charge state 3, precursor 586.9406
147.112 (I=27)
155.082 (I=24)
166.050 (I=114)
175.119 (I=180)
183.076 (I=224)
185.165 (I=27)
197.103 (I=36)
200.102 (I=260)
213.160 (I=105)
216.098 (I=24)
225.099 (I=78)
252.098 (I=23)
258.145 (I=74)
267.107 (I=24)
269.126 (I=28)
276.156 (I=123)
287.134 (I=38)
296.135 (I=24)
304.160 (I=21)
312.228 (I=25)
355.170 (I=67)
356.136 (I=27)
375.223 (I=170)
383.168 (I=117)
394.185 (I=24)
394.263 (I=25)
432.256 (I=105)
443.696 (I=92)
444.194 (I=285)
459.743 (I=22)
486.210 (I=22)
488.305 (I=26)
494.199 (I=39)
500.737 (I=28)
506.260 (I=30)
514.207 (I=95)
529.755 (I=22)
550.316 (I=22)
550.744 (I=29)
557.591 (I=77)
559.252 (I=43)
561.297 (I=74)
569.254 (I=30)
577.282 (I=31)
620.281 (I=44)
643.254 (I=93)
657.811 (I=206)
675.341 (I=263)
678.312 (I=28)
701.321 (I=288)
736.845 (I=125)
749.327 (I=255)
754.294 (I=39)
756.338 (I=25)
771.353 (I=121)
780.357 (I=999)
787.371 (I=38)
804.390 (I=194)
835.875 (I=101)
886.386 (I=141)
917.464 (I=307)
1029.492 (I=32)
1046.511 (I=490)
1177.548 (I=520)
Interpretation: AQSASHMELENEKER
Certainty: 99%
Molecular formula: C70H115N23O28S
Monoisotopic mass: 1757.8003 Da
Precursor mass error: -0.2 ppm
Bond coverage: 13 of 14
Neutral mass: 1757.800 Da
Residues whose order the peaks leave open: A1-Q2
Matched peaks: y_1 +R at 175.119, y_2 +E at 304.160, y_3 +K at 432.256, y_4 +E at 561.297, y_5 +N at 675.341, y_6 +E at 804.390, y_7 +L at 917.464, y_8 +E at 1046.511, y_9 +M at 1177.548, y_10(2+) +H at 657.811, y_11(2+) +S at 701.321, y_12(2+) +A at 736.845, y_13(2+) +S at 780.357, b_2 +AQ at 200.102, b_3 +S at 287.134, y_6-NH3(2+) at 394.185, y_8-NH3 at 1029.492, y_13-H2O(2+) at 771.353, y_14-NH3(2+) at 835.875, b_2-NH3 at 183.076, b_3-H2O at 269.126, internal SH-CO at 197.103, internal QS at 216.098, internal SH at 225.099, internal EK at 258.145, internal ASH at 296.135, internal SHM at 356.136, internal SASH at 383.168

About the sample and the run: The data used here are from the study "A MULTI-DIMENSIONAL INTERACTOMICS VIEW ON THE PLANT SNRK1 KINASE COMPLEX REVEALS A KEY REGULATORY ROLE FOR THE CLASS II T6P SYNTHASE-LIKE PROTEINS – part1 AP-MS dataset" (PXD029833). Taxon: Arabidopsis thaliana. Peptides were generated by digestion with trypsin.